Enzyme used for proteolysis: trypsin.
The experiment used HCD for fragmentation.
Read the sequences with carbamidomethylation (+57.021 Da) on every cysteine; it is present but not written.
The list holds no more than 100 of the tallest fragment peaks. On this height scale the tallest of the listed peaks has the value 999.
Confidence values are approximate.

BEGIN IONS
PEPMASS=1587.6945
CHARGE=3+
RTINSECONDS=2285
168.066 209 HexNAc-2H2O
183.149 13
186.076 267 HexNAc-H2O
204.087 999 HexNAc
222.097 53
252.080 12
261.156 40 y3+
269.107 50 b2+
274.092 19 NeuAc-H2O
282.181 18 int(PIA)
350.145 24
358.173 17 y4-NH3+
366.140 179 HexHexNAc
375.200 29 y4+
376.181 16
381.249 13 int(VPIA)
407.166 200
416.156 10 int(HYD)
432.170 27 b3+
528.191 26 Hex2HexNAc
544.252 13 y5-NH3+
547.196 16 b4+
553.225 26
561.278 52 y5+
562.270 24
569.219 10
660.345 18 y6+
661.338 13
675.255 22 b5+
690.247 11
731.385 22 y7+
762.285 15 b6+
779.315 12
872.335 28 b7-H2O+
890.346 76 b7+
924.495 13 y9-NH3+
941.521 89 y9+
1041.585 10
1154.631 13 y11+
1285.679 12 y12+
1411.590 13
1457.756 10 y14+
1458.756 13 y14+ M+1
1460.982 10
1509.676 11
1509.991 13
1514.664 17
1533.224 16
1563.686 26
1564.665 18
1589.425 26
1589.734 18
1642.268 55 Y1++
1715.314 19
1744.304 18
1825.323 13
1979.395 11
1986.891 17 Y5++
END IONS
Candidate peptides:
- MHYDQSQPPYYNVTAMNVPIAVWNGGK carrying about 1679 Da of N-glycan of unsettled composition, taking the precursor as the M+2 isotope peak - 0.90